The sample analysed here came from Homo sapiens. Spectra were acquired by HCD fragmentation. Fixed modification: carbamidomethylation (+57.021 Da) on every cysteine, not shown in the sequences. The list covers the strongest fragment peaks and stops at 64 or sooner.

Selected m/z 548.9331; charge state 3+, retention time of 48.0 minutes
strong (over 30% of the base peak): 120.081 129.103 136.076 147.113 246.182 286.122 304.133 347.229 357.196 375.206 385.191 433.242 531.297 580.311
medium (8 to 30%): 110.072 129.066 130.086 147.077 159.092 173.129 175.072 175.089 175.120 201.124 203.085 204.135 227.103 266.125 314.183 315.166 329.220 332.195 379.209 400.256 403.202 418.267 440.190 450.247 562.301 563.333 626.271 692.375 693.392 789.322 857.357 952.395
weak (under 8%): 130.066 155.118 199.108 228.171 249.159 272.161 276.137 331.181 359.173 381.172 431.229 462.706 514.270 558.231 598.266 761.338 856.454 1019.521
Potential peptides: {"SSGAHWYYLFTQGK": 0.99}
Modified residues: none | Molecular formula: C78H105N19O21 | Mass error: +2.6 ppm | Share of listed intensity explained: 34% | From protein: Protein FAM187B (FAM187B, Q17R55) | Order not shown by the fragments: G3-H5
Ions assigned: {"136.076": "immonium Y", "580.311": "y5", "147.113": "y1", "120.081": "immonium F", "433.242": "y4", "129.103": "y1-H2O", "693.392": "y6", "110.072": "immonium H", "952.395": "b8", "315.166": "y3-NH3", "159.092": "immonium W", "204.135": "y2", "332.195": "y3", "147.077": "a2", "130.086": "y1-NH3", "626.271": "b6", "266.125": "int(GAH)", "440.190": "b5", "562.301": "y5-H2O", "314.183": "y3-H2O", "175.072": "b2", "1019.521": "y8", "856.454": "y7"}